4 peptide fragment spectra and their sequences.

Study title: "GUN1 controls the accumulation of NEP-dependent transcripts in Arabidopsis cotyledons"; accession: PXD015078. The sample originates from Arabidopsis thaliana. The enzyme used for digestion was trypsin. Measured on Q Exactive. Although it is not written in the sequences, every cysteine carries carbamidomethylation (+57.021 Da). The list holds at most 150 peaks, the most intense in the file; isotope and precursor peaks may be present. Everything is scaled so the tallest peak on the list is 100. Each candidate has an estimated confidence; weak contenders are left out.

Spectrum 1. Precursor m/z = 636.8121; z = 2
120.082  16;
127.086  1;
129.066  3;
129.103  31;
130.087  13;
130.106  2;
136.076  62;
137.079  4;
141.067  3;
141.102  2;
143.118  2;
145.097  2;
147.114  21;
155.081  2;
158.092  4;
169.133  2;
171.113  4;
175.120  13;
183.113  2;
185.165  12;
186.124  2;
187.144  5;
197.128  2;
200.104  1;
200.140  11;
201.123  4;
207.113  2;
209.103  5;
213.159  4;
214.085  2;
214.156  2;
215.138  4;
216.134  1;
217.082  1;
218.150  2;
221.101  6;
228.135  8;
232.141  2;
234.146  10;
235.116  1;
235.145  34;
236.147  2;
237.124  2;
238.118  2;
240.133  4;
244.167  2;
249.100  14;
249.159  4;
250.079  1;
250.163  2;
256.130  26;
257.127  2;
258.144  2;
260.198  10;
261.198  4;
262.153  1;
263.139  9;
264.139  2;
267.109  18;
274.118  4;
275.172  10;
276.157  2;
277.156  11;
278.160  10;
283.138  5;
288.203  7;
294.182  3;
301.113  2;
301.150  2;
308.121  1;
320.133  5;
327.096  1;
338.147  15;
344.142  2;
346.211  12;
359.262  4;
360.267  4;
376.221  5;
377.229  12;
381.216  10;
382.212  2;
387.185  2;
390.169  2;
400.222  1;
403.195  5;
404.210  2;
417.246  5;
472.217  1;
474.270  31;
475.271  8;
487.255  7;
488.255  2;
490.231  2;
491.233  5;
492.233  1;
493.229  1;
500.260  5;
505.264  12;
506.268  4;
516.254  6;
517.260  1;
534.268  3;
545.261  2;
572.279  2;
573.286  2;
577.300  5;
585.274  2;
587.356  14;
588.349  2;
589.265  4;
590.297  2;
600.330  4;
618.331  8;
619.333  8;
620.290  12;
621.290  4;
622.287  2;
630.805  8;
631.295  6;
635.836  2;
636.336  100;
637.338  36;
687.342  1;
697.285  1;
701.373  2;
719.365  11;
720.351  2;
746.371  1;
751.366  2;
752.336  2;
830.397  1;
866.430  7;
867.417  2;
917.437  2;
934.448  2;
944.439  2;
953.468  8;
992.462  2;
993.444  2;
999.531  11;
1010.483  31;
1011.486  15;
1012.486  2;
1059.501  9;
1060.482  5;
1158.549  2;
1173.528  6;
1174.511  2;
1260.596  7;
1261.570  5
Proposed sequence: VYGSFVDTQEK (confidence 99%)
Modified residues: none
Formula: C57H85N13O20
Monoisotopic mass: 1271.6034 Da
Backbone bonds with an ion: 10 of 10
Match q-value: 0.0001
Peak annotations: 147.11 = y1; 276.16 = y2; 404.21 = y3; 505.26 = y4; 620.29 = y5; 719.37 = y6; 866.43 = y7; 953.47 = y8; 1010.48 = y9; 1173.53 = y10; 263.14 = b2; 129.10 = y1-H2O; 130.09 = y1-NH3; 258.14 = y2-H2O; 387.19 = y3-NH3; 487.26 = y4-H2O; 992.46 = y9-H2O; 993.44 = y9-NH3; 235.15 = a2; 120.08 = F immonium; 136.08 = Y immonium; 130.11 = y1-H2O isotope; 137.08 = Y immonium isotope; 236.15 = a2 isotope; 488.26 = y4-H2O isotope; 506.27 = y4 isotope; 621.29 = y5 isotope; 1011.49 = y9 isotope; 1012.49 = y9 2nd isotope

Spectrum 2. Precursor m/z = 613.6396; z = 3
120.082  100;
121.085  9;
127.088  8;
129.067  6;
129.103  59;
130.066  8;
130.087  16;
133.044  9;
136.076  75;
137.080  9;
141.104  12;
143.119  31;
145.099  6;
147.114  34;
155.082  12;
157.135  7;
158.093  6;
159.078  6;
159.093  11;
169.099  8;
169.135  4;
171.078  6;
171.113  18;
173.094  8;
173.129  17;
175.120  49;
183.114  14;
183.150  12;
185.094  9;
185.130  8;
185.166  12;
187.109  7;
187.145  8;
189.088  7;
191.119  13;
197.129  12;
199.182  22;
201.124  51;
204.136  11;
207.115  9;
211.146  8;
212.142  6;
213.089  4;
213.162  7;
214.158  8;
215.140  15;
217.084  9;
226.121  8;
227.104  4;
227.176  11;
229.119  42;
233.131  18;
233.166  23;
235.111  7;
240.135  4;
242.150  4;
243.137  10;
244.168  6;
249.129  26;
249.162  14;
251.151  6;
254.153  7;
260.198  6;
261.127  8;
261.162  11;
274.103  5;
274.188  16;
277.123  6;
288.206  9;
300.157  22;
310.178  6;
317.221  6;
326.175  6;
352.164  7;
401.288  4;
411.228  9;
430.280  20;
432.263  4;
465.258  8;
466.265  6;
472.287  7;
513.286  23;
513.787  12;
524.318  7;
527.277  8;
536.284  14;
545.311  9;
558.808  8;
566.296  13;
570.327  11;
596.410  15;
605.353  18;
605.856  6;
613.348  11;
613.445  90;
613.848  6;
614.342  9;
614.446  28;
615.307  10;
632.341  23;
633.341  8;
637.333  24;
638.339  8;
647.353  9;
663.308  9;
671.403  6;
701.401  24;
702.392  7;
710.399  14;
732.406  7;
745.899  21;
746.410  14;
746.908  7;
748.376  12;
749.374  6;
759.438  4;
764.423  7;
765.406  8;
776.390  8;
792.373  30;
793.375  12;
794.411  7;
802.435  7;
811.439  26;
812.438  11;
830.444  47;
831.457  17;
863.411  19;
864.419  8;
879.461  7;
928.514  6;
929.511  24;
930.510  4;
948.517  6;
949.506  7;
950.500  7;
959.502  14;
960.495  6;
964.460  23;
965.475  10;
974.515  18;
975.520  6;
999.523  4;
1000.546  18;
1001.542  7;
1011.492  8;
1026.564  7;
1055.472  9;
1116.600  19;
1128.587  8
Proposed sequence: FLETGDIVTACSDGVVR (confidence 99%)
Modified residues: only the fixed ones
Formula: C78H127N21O28S
Monoisotopic mass: 1837.8880 Da
Backbone bonds with an ion: 11 of 16
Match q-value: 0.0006
Peak annotations: 175.12 = y1; 274.19 = y2; 430.28 = y4; 545.31 = y5; 632.34 = y6; 792.37 = y7; 863.41 = y8; 964.46 = y9; 261.16 = b2; 663.31 = b6; 776.39 = b7; 158.09 = y1-NH3; 233.17 = a2; 274.10 = internal-TGD; 120.08 = F immonium; 133.04 = C(cam) immonium; 121.09 = F immonium isotope; 633.34 = y6 isotope; 793.38 = y7 isotope; 864.42 = y8 isotope

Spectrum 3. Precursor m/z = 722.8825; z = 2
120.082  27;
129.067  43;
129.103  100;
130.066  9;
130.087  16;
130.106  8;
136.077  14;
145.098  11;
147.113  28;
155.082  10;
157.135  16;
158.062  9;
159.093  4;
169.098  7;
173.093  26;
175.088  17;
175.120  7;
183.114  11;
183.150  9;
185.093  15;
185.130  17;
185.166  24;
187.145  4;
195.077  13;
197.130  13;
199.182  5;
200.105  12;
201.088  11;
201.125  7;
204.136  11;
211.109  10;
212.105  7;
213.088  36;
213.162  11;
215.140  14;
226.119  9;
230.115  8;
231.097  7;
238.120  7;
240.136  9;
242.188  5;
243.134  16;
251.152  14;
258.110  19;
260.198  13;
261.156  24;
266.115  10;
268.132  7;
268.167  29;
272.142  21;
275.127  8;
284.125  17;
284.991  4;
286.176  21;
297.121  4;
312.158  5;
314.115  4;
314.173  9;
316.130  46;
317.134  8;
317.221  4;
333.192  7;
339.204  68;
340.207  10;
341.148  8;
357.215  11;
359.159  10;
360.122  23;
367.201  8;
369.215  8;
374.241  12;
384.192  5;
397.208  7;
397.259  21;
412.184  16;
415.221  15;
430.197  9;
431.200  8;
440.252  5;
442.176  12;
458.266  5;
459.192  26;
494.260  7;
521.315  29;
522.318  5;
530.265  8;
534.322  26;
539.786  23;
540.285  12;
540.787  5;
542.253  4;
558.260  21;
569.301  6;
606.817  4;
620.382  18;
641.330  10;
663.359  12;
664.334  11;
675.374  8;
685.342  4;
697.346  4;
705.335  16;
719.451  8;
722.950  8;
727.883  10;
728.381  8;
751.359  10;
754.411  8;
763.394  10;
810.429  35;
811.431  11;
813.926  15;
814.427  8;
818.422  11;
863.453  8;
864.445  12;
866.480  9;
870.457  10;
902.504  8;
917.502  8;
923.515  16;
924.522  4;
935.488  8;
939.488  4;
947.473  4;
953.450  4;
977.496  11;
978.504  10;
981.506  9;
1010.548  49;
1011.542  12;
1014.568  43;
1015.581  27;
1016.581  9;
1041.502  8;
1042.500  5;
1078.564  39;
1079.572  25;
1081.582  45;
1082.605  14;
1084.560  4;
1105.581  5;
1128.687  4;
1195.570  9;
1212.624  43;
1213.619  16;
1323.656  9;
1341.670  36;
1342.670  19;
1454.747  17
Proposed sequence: (pyro)-QVGVPDM(ox)VVFLNK (confidence 99%)
Modified residues: cyclisation to pyroglutamate on the N-terminus and oxidation on M7
Formula: C66H105N15O19S
Monoisotopic mass: 1443.7432 Da
Backbone bonds with an ion: 11 of 12
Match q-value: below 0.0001
Peak annotations: 147.11 = y1; 261.16 = y2; 374.24 = y3; 521.32 = y4; 620.38 = y5; 719.45 = y6; 866.48 = y7; 981.51 = y8; 1078.56 = y9; 539.79 = y9++; 211.11 = b2; 268.13 = b3; 367.20 = b4; 129.10 = y1-H2O; 130.09 = y1-NH3; 357.22 = y3-NH3; 1014.57 = y9-CH4SO; 183.11 = a2; 240.14 = a3; 339.20 = a4; 120.08 = F immonium; 130.11 = y1-H2O isotope; 340.21 = a4 isotope; 522.32 = y4 isotope; 540.29 = y9++ isotope; 540.79 = y9++ 2nd isotope; 1079.57 = y9 isotope

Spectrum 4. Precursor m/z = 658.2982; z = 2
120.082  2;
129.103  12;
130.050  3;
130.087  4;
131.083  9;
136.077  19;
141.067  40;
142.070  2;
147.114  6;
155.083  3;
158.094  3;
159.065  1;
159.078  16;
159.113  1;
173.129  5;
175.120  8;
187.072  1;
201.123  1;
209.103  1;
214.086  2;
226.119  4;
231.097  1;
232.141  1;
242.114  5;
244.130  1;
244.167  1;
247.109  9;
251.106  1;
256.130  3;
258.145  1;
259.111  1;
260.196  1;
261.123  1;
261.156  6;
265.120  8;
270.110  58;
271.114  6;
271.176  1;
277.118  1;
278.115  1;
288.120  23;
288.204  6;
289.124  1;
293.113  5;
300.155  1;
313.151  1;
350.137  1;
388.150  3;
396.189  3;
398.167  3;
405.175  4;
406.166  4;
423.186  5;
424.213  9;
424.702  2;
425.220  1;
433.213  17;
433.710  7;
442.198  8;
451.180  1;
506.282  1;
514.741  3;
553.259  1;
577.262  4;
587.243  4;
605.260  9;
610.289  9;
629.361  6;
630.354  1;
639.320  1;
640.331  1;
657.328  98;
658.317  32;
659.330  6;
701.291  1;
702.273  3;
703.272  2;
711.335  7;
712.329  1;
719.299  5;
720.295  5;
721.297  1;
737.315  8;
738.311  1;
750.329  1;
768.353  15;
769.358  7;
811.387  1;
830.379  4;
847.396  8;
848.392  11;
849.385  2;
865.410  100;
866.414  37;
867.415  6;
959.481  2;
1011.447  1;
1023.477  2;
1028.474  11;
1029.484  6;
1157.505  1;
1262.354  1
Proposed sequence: GTEYPGTGEYNK (confidence 99%)
Modified residues: none
Formula: C57H82N14O22
Monoisotopic mass: 1314.5728 Da
Backbone bonds with an ion: 10 of 11
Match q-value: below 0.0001
Peak annotations: 147.11 = y1; 261.16 = y2; 424.21 = y3; 553.26 = y4; 610.29 = y5; 711.34 = y6; 768.35 = y7; 865.41 = y8; 433.21 = y8++; 1028.47 = y9; 514.74 = y9++; 1157.51 = y10; 159.08 = b2; 288.12 = b3; 451.18 = b4; 605.26 = b6; 129.10 = y1-H2O; 130.09 = y1-NH3; 244.13 = y2-NH3; 750.33 = y7-H2O; 847.40 = y8-H2O; 848.39 = y8-NH3; 424.70 = y8-NH3++; 1011.45 = y9-NH3; 141.07 = b2-H2O; 270.11 = b3-H2O; 587.24 = b6-H2O; 131.08 = a2; 577.26 = a6; 155.08 = internal-PG; 187.07 = internal-GE; 231.10 = internal-TE; 256.13 = internal-PGT; 261.12 = internal-YP; 265.12 = internal-EY-CO; 278.12 = internal-YN; 293.11 = internal-EY; 313.15 = internal-PGTG; 350.14 = internal-GEY; 442.20 = internal-PGTGE; 136.08 = Y immonium; 142.07 = b2-H2O isotope; 271.11 = b3-H2O isotope; 289.12 = b3 isotope; 425.22 = y3 isotope; 769.36 = y7 isotope; 866.41 = y8 isotope; 867.42 = y8 2nd isotope; 1029.48 = y9 isotope